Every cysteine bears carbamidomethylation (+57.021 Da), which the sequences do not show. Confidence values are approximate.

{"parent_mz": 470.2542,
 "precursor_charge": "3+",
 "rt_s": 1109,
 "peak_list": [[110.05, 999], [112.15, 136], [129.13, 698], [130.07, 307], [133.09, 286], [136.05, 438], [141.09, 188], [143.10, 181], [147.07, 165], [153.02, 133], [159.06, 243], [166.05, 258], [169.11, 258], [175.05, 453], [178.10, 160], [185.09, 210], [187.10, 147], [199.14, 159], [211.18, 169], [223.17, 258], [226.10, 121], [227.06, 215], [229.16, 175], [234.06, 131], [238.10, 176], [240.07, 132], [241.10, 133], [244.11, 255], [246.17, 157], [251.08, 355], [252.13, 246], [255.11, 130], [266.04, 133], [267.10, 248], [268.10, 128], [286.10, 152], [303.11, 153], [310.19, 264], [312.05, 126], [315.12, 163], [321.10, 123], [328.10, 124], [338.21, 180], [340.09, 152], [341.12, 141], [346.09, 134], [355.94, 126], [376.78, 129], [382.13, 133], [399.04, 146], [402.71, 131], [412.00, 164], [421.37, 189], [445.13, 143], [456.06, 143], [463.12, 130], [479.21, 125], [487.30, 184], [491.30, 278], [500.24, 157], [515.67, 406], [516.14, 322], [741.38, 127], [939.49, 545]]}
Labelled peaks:
ion	m/z
y1 +R	175.05
y6++	338.21
y7++ +E	402.71
y9++ +PE	515.67
b2 +LH	251.08
a2	223.17
immonium H	110.05
Top hit: LHKPEEAAAMRR [very high, 99%]
Modifications: none; Molecular formula: C59H101N21O17S; Calculated mass: 1407.7405 Da; Precursor mass error: +0.2 ppm; From protein: Protein HemY (hemY, P0ACB9); Organism: Escherichia coli; Measured neutral mass: 1407.741 Da

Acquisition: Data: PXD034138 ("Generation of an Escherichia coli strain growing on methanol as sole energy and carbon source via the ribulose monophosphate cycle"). The sample under study is from Escherichia coli. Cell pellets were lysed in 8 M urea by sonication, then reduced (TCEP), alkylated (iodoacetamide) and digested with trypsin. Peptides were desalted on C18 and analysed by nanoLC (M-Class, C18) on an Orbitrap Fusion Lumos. Conditions of this sample: material: cells. Digestion enzyme: trypsin. The instrument in this experiment was Orbitrap Fusion Lumos. Expect fragment mass errors of up to 0.5 m/z.